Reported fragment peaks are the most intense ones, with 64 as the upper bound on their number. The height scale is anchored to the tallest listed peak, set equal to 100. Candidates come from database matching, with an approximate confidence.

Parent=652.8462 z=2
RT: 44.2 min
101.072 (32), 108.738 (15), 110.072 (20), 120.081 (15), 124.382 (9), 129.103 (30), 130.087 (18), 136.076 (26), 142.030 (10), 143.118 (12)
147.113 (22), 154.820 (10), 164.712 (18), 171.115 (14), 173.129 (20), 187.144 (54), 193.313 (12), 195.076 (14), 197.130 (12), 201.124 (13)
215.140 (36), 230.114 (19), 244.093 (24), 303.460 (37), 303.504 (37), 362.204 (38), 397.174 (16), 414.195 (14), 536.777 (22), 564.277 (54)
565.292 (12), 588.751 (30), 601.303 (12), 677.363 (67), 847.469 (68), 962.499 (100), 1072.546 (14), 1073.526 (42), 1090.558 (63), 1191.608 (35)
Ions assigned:
147.11  y1 +K
362.20  y4 +GAS
564.28  y5 +W[Oxidation]
677.36  y6 +L
847.47  y8 +GL
962.50  y9 +D
1090.56  y10 +Q
1191.61  y11 +T
215.14  b2 +IT
129.10  y1-H2O
130.09  y1-NH3
1072.55  y10-H2O
1073.53  y10-NH3
536.78  y10-H2O 2+
197.13  b2-H2O
187.14  a2
143.12  internal GL-CO
171.12  internal GL
230.11  internal TQ
244.09  internal QD
101.07  imm. Q
Putative peptide: ITQDGLLW[Oxidation]GASK, probability 90%
Precursor error: +0.5 ppm
Explained intensity: 70%
Species: Drosophila melanogaster

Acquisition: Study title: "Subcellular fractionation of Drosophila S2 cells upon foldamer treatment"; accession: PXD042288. The biological material was derived from Drosophila melanogaster. The sample: material: cultured cells; medium: Schneider's Drosophila medium; time: 48 h. Protease used: trypsin. Spectra were recorded on Q Exactive HF using HCD fragmentation.